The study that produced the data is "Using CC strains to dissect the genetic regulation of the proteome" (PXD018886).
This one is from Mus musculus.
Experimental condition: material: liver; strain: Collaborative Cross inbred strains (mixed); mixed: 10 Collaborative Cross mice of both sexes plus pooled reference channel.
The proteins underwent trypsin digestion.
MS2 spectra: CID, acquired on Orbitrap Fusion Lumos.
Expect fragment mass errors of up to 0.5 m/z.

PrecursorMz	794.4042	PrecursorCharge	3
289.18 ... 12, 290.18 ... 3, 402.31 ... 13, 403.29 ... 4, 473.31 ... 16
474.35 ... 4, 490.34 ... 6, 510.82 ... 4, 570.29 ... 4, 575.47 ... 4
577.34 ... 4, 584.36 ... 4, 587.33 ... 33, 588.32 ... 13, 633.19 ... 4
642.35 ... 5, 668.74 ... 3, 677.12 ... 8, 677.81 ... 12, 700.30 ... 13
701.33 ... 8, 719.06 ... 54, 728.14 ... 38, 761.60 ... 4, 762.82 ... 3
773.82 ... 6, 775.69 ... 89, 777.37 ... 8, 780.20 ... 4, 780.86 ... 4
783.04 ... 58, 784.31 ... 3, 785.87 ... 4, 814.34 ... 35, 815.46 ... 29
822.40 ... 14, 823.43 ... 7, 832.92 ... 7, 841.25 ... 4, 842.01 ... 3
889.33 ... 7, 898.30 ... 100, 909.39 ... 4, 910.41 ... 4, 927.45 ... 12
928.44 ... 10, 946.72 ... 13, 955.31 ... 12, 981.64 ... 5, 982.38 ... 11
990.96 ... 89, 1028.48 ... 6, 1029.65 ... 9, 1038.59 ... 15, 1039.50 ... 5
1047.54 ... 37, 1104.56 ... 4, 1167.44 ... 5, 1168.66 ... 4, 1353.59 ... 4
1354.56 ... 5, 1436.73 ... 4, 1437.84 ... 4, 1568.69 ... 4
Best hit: (+229.16)-FLSGGMSEEDATLNLNAINR, 99%
Elemental formula: C98[13C]4H166N27[15N]O35S | Mass error: +0.5 ppm | Share of listed intensity explained: 70% | Cleavages seen: 14 of 19 | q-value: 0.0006 | Species: Mus musculus | Precursor neutral mass: 2380.191 Da | Specificity: one end was not made by the enzyme
Explained peaks: b15++ = 898.30, b13-H2O++ = 775.69, b17++ = 990.96, b12-H2O++ = 719.06, b12++ = 728.14, y7+ = 814.34, y5+ = 587.33, y4+ = 473.31, b8+ = 1038.59, b6+ = 822.40, y5+ isotope = 588.32, y18++ = 946.72, y3+ = 402.31, y6+ = 700.30, y2+ = 289.18, b16++ = 955.31, b11++ = 677.81, y8+ = 927.45, b6+ isotope = 823.43, y9+ = 1028.48, b2+ = 490.34, b17-H2O++ = 981.64, b8+ isotope = 1039.50, b9+ = 1167.44, y4+ isotope = 474.35, b7+ = 909.39, b3+ = 577.34, b11+ = 1353.59, b12-H2O+ = 1436.73, y3+ isotope = 403.29, y5-NH3+ = 570.29, b12-H2O+ isotope = 1437.84, b13++ = 784.31